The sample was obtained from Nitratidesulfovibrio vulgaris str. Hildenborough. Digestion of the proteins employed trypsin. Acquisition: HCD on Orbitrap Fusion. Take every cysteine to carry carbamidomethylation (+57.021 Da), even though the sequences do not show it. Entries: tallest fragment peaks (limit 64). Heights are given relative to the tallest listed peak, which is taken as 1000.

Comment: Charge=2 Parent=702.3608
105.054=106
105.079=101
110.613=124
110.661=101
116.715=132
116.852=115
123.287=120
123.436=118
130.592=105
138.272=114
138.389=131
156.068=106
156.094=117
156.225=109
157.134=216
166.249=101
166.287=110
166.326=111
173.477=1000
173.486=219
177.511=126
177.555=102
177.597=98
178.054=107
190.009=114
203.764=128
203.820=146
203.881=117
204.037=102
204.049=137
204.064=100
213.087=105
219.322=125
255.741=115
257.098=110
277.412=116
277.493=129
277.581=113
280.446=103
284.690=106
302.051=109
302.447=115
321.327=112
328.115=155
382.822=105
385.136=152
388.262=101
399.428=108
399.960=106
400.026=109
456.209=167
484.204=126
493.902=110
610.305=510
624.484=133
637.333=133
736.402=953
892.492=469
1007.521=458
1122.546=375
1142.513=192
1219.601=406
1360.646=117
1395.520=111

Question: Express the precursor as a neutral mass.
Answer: Neutral mass = 2 × (m/z − 1.00728) = 1402.707 Da.

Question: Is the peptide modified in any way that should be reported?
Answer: Modifications to report: none.

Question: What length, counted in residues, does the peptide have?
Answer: 13 residues long.

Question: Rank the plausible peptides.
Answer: ALPDDGVVEVSFR
Confidence in the match: confident, 99%

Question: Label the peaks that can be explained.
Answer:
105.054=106 ?
105.079=101 ?
110.613=124 ?
110.661=101 ?
116.715=132 ?
116.852=115 ?
123.287=120 ?
123.436=118 ?
130.592=105 ?
138.272=114 ?
138.389=131 ?
156.068=106 ?
156.094=117 ?
156.225=109 ?
157.134=216 a2
166.249=101 ?
166.287=110 ?
166.326=111 ?
173.477=1000 ?
173.486=219 ?
177.511=126 ?
177.555=102 ?
177.597=98 ?
178.054=107 ?
190.009=114 ?
203.764=128 ?
203.820=146 ?
203.881=117 ?
204.037=102 ?
204.049=137 ?
204.064=100 ?
213.087=105 ?
219.322=125 ?
255.741=115 ?
257.098=110 ?
277.412=116 ?
277.493=129 ?
277.581=113 ?
280.446=103 ?
284.690=106 ?
302.051=109 ?
302.447=115 ?
321.327=112 ?
328.115=155 int(PDD)
382.822=105 ?
385.136=152 int(PDDG)
388.262=101 ?
399.428=108 ?
399.960=106 ?
400.026=109 ?
456.209=167 ?
484.204=126 int(PDDGV)
493.902=110 ?
610.305=510 y11 2+
624.484=133 ?
637.333=133 y5
736.402=953 y6
892.492=469 y8
1007.521=458 y9
1122.546=375 y10
1142.513=192 ?
1219.601=406 y11
1360.646=117 ?
1395.520=111 ?

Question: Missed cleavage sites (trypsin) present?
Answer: No.

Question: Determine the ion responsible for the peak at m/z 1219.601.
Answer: Ion y11 is the peak at m/z 1219.601: the last 11 residues (PDDGVVEVSFR), charge 1+.

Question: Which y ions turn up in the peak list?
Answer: y5, y6, y8, y9, y10 and y11.